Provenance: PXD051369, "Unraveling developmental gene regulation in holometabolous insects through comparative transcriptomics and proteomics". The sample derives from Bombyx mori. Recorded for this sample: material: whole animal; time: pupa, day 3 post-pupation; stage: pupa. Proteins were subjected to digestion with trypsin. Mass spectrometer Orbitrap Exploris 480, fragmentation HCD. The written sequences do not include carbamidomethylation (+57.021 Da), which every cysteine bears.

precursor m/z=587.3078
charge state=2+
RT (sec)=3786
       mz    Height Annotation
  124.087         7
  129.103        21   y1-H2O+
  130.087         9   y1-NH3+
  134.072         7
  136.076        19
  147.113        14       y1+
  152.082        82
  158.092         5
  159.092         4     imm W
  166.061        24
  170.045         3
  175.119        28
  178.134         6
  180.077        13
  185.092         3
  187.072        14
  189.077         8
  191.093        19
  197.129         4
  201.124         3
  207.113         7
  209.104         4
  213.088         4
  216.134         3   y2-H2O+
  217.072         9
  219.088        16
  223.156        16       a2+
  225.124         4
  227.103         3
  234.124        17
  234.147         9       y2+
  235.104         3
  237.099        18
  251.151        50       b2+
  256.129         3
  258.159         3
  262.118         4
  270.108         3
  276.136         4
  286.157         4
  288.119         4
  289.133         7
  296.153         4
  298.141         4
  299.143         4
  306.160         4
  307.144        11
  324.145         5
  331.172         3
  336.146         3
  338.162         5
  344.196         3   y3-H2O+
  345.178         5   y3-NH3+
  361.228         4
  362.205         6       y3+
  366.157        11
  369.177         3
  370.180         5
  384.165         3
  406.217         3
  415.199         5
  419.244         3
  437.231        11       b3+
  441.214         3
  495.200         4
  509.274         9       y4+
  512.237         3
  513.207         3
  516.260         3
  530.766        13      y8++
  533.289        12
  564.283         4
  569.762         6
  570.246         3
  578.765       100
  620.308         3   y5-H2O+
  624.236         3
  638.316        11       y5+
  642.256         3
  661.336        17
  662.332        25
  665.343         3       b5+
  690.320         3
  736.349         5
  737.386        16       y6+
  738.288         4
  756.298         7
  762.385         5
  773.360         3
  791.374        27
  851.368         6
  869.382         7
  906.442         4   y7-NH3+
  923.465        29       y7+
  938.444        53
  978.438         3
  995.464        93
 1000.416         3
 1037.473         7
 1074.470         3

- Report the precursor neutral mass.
  1172.601 Da, found by subtracting 1.00728 from the m/z and multiplying the difference by 2.

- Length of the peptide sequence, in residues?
  Peptide length = 9 residues.

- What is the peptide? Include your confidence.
  LHWVEFQSK
Confidence in the match: very strong